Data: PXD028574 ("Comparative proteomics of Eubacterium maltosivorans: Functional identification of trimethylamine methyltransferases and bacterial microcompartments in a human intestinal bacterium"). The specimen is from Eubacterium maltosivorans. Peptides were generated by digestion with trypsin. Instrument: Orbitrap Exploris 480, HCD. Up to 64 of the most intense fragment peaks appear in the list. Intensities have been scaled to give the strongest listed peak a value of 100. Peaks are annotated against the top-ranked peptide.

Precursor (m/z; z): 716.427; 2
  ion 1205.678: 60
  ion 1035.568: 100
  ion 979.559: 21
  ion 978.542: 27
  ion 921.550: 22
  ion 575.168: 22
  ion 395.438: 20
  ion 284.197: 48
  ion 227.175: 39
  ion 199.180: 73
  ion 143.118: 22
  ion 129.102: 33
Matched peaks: 978.542 (y10), 1035.568 (y11), 1205.678 (y13), 227.175 (b2), 284.197 (b3), 129.102 (y1-18), 199.180 (a2)
Peptide: LIGIGGTATTVSTIK - 90%
Modifications: none; Share of listed intensity explained: 78%; Backbone bonds with an ion: 4 of 14; Species: Eubacterium maltosivorans; Precursor neutral mass: 1430.839 Da; Residues the ladder does not order: G6-K15